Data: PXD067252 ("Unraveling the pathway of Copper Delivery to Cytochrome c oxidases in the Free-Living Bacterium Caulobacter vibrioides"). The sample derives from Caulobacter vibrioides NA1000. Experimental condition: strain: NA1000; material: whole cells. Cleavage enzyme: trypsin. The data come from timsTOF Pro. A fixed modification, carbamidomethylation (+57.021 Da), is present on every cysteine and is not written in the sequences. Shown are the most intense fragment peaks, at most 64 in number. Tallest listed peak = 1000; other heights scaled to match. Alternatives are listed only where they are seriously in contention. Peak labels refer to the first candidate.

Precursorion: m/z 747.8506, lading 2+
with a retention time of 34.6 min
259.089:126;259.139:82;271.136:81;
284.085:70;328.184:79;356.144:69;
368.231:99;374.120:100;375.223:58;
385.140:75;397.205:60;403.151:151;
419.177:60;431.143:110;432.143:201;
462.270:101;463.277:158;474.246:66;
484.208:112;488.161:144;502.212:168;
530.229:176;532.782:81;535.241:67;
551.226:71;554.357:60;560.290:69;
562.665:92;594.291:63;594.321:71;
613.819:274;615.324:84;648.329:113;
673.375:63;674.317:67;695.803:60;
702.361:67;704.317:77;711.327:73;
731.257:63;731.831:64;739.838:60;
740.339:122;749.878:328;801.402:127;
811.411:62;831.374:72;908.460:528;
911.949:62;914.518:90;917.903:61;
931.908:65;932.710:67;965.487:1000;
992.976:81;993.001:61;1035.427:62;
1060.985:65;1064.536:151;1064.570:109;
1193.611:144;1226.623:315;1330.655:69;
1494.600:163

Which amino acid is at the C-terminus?
R, that is, arginine.

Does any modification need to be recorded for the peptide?
No, there is none to report.

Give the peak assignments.
y4 at 462.270; y6 +YW at 811.411; y7 +P at 908.460; y8 +G at 965.487; y9^2 +V at 532.782; y10 +E at 1193.611; b4 at 431.143; y2-NH3 at 259.139; y6-H2O^2 at 397.205; y8-H2O^2 at 474.246; b3-H2O at 284.085; int DEE at 374.120

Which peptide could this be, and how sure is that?
GDEEVGPYWSVTR
Probability correct: 99%

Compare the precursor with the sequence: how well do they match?
Error +5.3 ppm vs. calculated m/z 747.8466.